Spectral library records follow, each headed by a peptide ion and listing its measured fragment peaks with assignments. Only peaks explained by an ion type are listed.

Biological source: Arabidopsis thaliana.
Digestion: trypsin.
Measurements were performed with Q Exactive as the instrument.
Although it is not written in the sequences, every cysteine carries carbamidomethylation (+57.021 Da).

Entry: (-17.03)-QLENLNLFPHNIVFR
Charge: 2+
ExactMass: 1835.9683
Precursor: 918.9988
120.082 | 5 <Imm-F>
175.120 | 10 <y1>
197.130 | 5 <a2>
225.125 | 9 <b2>
226.083 | 5 <internal-EN-H2O>
228.135 | 8 <internal-NL>
244.094 | 12 <internal-EN>
322.188 | 7 <y2>
354.168 | 10 <b3>
421.257 | 6 <y3>
440.215 | 6 <a4>
441.753 | 6 <y7^2>
462.249 | 5 <internal-PHNI>
468.211 | 27 <b4>
534.342 | 5 <y4>
553.301 | 6 <a5>
581.296 | 40 <b5>
648.388 | 8 <y5>
678.314 | 8 <b6-NH3>
695.339 | 7 <b6>
785.450 | 5 <y6>
808.424 | 25 <b7>
882.499 | 100 <y7>
1029.568 | 39 <y8>
1142.654 | 17 <y9>
1256.695 | 22 <y10>
//
Confidence: 99%

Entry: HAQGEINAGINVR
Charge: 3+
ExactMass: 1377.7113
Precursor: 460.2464
158.093 | 11 <y1-NH3>
175.120 | 32 <y1>
181.109 | 6 <a2>
186.088 | 7 <internal-QG>
209.104 | 32 <b2>
228.135 | 13 <internal-IN>
274.189 | 5 <y2>
319.153 | 18 <b3-H2O>
337.162 | 13 <b3>
371.202 | 11 <y3-NH3>
388.233 | 53 <y3>
394.186 | 18 <b4>
495.233 | 12 <a5>
501.317 | 25 <y4>
505.218 | 6 <b5-H2O>
523.228 | 82 <b5>
558.338 | 100 <y5>
608.316 | 6 <a6>
629.375 | 45 <y6>
636.315 | 28 <b6>
726.394 | 19 <y7-NH3>
743.414 | 36 <y7>
750.359 | 19 <b7>
861.385 | 13 <b9-NH3>
//
Confidence: 99%

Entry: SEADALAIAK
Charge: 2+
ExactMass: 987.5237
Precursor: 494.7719
129.103 | 24 <y1-H2O>
130.087 | 11 <y1-NH3>
147.114 | 20 <y1>
189.088 | 100 <a2>
217.083 | 66 <b2>
218.151 | 25 <y2>
256.166 | 7 <internal-ALA>
258.109 | 14 <internal-ADA>
300.157 | 11 <internal-DAL>
331.236 | 18 <y3>
371.194 | 31 <internal-ADAL>
402.272 | 18 <y4>
586.395 | 16 <y6>
701.421 | 26 <y7>
772.461 | 52 <y8>
//
Confidence: 99%